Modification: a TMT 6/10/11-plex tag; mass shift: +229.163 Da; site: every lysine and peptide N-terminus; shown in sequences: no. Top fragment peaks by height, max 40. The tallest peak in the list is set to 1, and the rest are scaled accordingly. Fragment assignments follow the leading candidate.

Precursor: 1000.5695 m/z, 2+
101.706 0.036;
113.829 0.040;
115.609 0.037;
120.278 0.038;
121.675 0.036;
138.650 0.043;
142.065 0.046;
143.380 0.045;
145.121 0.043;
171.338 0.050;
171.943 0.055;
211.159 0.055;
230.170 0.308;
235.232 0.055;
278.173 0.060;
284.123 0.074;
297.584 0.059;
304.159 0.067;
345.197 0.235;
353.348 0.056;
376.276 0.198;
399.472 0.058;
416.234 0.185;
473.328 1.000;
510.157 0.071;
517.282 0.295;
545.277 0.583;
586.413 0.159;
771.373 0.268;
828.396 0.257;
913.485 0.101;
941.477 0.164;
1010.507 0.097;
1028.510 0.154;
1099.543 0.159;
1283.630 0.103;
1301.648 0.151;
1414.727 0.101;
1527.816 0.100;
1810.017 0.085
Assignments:
m/z 376.276: y(1)
m/z 473.328: y(2)
m/z 586.413: y(3)
m/z 345.197: b(1)
m/z 416.234: b(2)
m/z 545.277: b(3)
m/z 771.373: b(5)
m/z 828.396: b(6)
m/z 941.477: b(7)
m/z 1028.510: b(8)
m/z 1099.543: b(9)
m/z 1301.648: b(11)
m/z 1414.727: b(12)
m/z 1527.816: b(13)
m/z 1010.507: b(8)-H2O
m/z 1283.630: b(11)-H2O
m/z 517.282: a(3)
m/z 913.485: a(7)
m/z 284.123: int(PEG)
m/z 230.170: tag ion
Best hit: DAEPEGLSATTLLPK (99%)
Calculated mass: 1999.1243 Da
Error: +0.1 ppm
Intensity explained: 82%
Cleavages seen: 12 of 14
Source protein: Prenylated Rab acceptor protein 1 (RABAC1, Q8HY39)
Position in protein: 10-24
Protein's organism: Canis lupus
Precursor neutral mass: 1999.124 Da
Order not fixed by the main ion series: P4-E5

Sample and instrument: Sample species: Canis lupus familiaris. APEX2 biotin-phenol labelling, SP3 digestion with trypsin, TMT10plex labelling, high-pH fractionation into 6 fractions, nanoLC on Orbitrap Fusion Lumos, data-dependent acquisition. Sample details: strain: MDCK-II. Digestion protease: trypsin. The measurements were made on Orbitrap Fusion Lumos.